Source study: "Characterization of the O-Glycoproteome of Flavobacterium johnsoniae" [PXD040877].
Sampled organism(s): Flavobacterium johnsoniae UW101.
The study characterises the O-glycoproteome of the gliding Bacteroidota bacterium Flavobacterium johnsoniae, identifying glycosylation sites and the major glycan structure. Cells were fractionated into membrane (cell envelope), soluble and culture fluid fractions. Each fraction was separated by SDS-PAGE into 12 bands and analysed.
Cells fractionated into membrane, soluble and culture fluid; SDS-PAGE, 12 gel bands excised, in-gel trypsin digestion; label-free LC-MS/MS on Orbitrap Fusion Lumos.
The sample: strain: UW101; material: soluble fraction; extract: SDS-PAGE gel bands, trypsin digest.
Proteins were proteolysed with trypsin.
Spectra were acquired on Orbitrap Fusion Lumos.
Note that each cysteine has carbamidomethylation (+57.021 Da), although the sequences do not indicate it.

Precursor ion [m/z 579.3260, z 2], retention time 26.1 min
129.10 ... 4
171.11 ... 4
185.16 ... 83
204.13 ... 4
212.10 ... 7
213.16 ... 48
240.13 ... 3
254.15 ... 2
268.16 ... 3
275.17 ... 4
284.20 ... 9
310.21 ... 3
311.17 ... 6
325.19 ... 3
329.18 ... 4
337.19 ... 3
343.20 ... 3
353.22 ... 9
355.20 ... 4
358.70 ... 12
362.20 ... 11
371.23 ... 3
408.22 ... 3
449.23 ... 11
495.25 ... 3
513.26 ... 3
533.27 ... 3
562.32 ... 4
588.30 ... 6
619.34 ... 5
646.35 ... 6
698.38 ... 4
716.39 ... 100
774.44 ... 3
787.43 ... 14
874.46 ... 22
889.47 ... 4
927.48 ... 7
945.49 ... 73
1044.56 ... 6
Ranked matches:
1. IVASAPGLSSAGK - 0.99
Modified residues: none
Molecular formula: C50H88N14O17
Calculated monoisotopic mass: 1156.6452 Da
Bonds covered: 11 of 12
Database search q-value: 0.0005
Protein's organism: Flavobacterium johnsoniae
Neutral mass: 1156.637 Da
Peak labels:
129.10 ... 4 = y1-H2O+
171.11 ... 4 = internal-VA
185.16 ... 83 = a2+
204.13 ... 4 = y2+
212.10 ... 7 = ?
213.16 ... 48 = b2+
240.13 ... 3 = ?
254.15 ... 2 = ?
268.16 ... 3 = internal-PGL
275.17 ... 4 = y3+
284.20 ... 9 = b3+
310.21 ... 3 = ?
311.17 ... 6 = ?
325.19 ... 3 = ?
329.18 ... 4 = internal-VASA
337.19 ... 3 = ?
343.20 ... 3 = ?
353.22 ... 9 = b4-H2O+
355.20 ... 4 = internal-PGLS
358.70 ... 12 = y8++
362.20 ... 11 = y4+
371.23 ... 3 = b4+
408.22 ... 3 = ?
449.23 ... 11 = y5+
495.25 ... 3 = ?
513.26 ... 3 = internal-PGLSSA
533.27 ... 3 = ?
562.32 ... 4 = y6+
588.30 ... 6 = ?
619.34 ... 5 = y7+
646.35 ... 6 = ?
698.38 ... 4 = y8-H2O+
716.39 ... 100 = y8+
774.44 ... 3 = ?
787.43 ... 14 = y9+
874.46 ... 22 = y10+
889.47 ... 4 = ?
927.48 ... 7 = y11-H2O+
945.49 ... 73 = y11+
1044.56 ... 6 = y12+